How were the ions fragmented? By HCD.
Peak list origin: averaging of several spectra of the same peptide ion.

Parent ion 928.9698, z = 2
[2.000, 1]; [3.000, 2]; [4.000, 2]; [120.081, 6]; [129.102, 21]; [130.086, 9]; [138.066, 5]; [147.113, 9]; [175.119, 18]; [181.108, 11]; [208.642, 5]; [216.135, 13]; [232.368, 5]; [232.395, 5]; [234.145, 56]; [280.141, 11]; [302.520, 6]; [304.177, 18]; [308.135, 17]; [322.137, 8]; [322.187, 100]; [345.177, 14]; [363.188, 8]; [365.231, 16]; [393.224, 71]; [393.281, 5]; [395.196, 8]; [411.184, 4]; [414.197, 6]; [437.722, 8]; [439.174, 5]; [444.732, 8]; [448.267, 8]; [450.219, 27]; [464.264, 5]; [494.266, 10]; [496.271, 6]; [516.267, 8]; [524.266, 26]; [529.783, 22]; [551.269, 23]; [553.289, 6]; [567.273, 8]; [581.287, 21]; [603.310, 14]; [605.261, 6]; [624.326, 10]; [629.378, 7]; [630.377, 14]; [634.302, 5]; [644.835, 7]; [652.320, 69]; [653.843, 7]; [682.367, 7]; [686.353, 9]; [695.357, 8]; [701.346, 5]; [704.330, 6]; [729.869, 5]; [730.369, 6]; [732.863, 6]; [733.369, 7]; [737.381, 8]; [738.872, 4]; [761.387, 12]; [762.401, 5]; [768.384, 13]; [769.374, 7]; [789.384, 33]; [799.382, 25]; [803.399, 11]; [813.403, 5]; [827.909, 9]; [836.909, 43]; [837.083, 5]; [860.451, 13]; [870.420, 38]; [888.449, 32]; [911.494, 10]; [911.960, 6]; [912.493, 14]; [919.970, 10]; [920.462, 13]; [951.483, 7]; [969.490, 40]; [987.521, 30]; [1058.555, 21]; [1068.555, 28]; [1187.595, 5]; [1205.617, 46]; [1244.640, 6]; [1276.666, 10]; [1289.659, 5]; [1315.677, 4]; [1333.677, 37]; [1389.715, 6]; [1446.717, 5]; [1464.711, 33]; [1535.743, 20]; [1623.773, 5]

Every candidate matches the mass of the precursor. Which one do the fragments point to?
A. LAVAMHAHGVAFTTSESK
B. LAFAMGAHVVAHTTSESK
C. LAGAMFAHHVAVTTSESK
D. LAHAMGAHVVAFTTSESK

The answer is D.

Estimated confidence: 0.99
Peaks accounted for:
147.11 y(1)
234.15 y(2)
363.19 y(3)
450.22 y(4)
551.27 y(5)
799.38 y(7)
870.42 y(8)
969.49 y(9)
1068.56 y(10)
1276.67 y(12)
1333.68 y(13)
1464.71 y(14)
732.86 y(14)^2+
1535.74 y(15)
768.38 y(15)^2+
836.91 y(16)^2+
322.19 b(3)
393.22 b(4)
524.27 b(5)
581.29 b(6)
652.32 b(7)
789.38 b(8)
888.45 b(9)
444.73 b(9)^2+
987.52 b(10)
494.27 b(10)^2+
1058.56 b(11)
529.78 b(11)^2+
1205.62 b(12)
603.31 b(12)^2+
653.84 b(13)^2+
129.10 y(1)-18
130.09 y(1)-17
216.14 y(2)-18
345.18 y(3)-18
951.48 y(9)-18
1315.68 y(13)-18
1446.72 y(14)-18
827.91 y(16)-18^2+
304.18 b(3)-18
644.84 b(13)-18^2+
1389.72 b(14)-18
695.36 b(14)-18^2+
738.87 b(15)-18^2+
803.40 b(16)-18^2+
365.23 a(4)
496.27 a(5)
553.29 a(6)
624.33 a(7)
761.39 a(8)
860.45 a(9)
919.97 p-18^2+
920.46 p-17^2+
280.14 internal AHA
411.18 internal AHAM
120.08 imm. F
733.37 y(14)^2+ M+1
762.40 a(8) M+1